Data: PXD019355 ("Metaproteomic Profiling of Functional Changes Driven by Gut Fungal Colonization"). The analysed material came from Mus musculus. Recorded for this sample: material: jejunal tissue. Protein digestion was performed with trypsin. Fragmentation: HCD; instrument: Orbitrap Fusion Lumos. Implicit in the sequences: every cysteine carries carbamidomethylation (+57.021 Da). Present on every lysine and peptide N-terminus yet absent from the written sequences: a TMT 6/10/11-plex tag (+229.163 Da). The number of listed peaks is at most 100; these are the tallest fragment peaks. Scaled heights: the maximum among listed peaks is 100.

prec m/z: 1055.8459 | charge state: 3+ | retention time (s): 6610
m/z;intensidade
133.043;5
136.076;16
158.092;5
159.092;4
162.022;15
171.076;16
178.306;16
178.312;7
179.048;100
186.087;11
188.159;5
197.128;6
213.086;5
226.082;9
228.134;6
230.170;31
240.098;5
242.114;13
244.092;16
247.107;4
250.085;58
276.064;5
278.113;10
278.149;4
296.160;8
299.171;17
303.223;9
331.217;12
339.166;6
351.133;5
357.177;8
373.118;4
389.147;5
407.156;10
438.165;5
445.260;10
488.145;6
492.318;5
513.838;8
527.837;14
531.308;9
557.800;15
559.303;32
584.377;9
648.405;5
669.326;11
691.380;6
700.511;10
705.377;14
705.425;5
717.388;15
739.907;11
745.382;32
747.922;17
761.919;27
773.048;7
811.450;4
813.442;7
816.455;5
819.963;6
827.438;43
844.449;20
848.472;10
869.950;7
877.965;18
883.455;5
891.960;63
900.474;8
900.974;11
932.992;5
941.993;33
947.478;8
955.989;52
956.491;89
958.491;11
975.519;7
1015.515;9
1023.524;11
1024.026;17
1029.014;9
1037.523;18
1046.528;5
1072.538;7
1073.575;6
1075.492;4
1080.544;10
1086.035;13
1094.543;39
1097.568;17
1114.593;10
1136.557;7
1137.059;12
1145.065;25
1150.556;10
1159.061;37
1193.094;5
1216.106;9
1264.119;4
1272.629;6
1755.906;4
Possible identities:
1. TNNWVNRPPTLMEQYNEINAISTAC (confidence 99%)
Mods: only the fixed ones; Molecular formula: C133[13C]4H214N37[15N]O44S2; Calculated monoisotopic mass: 3164.5222 Da; Mass error: -2.0 ppm; Matched intensity: 69%; Bond coverage: 20 of 24; Measured neutral mass: 3164.516 Da; Order not shown by the fragments: P8-T10, I18-N19, A20-I21
Peak labels: y1 179.048, y2 250.085, y3 351.133, y4 438.165, b1 331.217, b2 445.260, b3 559.303, b4 745.382, b5 844.449, b6 958.491, b7 1114.593, b7^2 557.800, b10^2 705.377, b11^2 761.919, b12^2 827.438, b13^2 891.960, b14^2 955.989, b15^2 1037.523, b16^2 1094.543, b17^2 1159.061, b19^2 1272.629, b7-NH3 1097.568, b13-NH3^2 883.455, b14-NH3^2 947.478, b15-NH3^2 1029.014, b16-NH3^2 1086.035, b17-NH3^2 1150.556, b19-NH3^2 1264.119, a1 303.223, a3 531.308, a4 717.388, a5 816.455, internal NA-CO 158.092, internal NA 186.087, internal NE-H2O 226.082, internal IN 228.134, internal NE 244.092, internal YN 278.113, internal PPT-H2O 278.149, internal PPT 296.160, internal INA 299.171, internal NEI-H2O 339.166, internal NEI 357.177, internal MEQ 389.147, internal YNE 407.156, internal PPTLME 669.326, immonium C(cam) 133.043, immonium Y 136.076, immonium W 159.092, tag ion 230.170, b14^2 13C 956.491